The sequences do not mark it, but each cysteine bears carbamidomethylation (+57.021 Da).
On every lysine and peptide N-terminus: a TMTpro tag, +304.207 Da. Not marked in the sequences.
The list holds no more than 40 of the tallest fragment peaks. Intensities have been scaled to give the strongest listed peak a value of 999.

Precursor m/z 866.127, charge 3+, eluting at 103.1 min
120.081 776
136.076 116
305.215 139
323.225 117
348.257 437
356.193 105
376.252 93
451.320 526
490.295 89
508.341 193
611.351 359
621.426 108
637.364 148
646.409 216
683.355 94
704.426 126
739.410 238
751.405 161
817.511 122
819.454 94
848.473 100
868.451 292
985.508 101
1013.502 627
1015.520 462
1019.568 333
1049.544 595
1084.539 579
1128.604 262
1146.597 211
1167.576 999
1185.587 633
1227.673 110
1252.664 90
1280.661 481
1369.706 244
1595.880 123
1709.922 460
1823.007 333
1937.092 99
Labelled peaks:
451.320: y1 +K
611.351: y2 +C
739.410: y3 +Q
868.451: y4 +E
1015.520: y5 +F
1128.604: y6 +I
1227.673: y7 +V
376.252: b1 +A
490.295: b3 +GG
637.364: b4 +F
751.405: b5 +N
1013.502: b7 +DF
1084.539: b8 +A
1185.587: b9 +T
1369.706: b11 +LA
1167.576: b9-H2O
1280.661: b10-H2O
348.257: a1
985.508: a7
120.081: imm F
305.215: cleaved tag
Call: AGGFNDFATLAVIFEQCK (99%)
Chemical formula: C106[13C]14H184N24[15N]4O33S; Share of listed intensity explained: 68%; Bond coverage: 14 of 17; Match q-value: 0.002; From protein: Probable ATP-dependent RNA helicase DHX40 (Dhx40, Q5XI69); Residues: 547-564; Taxon: Rattus norvegicus; Residues whose order the peaks leave open: D6-F7, L10-A11

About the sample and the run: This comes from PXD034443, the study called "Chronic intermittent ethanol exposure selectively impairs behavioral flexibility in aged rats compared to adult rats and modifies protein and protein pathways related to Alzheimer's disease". The sample analysed here came from Rattus norvegicus. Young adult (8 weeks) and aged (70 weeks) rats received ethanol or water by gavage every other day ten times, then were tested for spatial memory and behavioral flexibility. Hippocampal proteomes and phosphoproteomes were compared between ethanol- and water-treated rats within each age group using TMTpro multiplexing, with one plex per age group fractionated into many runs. Conditions of this sample: material: hippocampus; time: aged (70 weeks old at start); tmt mix: ethanol gavage and water gavage rats; fraction: 13. The peptides result from digestion with trypsin. Instrument = Q Exactive HF.